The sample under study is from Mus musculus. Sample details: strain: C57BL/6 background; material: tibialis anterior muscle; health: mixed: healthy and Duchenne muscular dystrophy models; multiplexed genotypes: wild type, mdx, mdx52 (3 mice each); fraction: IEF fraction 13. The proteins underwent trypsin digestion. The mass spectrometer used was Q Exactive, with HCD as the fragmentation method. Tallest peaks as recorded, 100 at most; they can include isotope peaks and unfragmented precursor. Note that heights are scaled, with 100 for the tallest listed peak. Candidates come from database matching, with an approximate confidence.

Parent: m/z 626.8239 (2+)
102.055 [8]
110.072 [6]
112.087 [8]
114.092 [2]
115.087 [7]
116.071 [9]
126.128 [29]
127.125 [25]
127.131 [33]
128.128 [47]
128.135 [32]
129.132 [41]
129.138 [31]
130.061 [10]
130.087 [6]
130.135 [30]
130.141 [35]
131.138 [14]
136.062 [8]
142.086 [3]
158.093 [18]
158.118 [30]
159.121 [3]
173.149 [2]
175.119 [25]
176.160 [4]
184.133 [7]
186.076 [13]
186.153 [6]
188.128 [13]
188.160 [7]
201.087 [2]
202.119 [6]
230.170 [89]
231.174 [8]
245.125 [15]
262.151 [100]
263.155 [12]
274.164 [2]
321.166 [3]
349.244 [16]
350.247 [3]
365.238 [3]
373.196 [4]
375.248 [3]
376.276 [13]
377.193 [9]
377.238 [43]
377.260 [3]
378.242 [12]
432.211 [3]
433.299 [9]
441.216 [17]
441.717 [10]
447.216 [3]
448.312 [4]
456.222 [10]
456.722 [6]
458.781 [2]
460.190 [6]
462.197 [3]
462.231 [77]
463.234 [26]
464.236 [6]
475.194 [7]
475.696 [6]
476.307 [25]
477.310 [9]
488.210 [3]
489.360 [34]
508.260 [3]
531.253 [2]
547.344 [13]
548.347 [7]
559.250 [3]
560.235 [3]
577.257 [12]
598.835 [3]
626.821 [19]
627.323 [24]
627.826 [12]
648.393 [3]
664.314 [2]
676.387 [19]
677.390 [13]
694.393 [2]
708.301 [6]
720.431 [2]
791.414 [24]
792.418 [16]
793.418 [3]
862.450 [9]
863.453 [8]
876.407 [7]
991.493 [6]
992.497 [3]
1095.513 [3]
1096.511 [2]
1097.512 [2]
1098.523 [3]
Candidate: (+229.16)-FVAEN(+0.98)AESR
Confidence in the match: near certain
Precursor mass error: +2.7 ppm
Matched intensity: 76%
Bonds covered: 8 of 8
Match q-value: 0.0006
Source protein: Obscurin (Obscn, A2AAJ9)
Taxon: Mus musculus
Order not fixed by the main ion series: none
Peak annotations:
102.055 → immonium E
112.087 → immonium R-NH3
126.128 → reporter ion
127.125 → reporter ion
127.131 → reporter ion
128.128 → reporter ion
128.135 → reporter ion
129.132 → reporter ion
129.138 → reporter ion
130.135 → reporter ion
130.141 → reporter ion
131.138 → reporter ion
158.093 → y1-NH3
175.119 → y1
201.087 → AE internal
230.170 → tag ion
231.174 → tag ion isotope
245.125 → y2-NH3
262.151 → y2
263.155 → y2 isotope
349.244 → a1
350.247 → a1 isotope
377.238 → b1
378.242 → b1 isotope
448.312 → a2
462.231 → y4
463.234 → y4 isotope
464.236 → y4 2nd isotope
476.307 → b2
477.310 → b2 isotope
547.344 → b3
548.347 → b3 isotope
559.250 → y5-H2O
560.235 → y5-NH3
577.257 → y5
626.821 → prec 2+
627.323 → prec 2+ isotope
627.826 → prec 2+ 2nd isotope
648.393 → a4
676.387 → b4
677.390 → b4 isotope
791.414 → b5
792.418 → b5 isotope
793.418 → b5 2nd isotope
862.450 → b6
863.453 → b6 isotope
876.407 → y8
991.493 → b7
992.497 → b7 isotope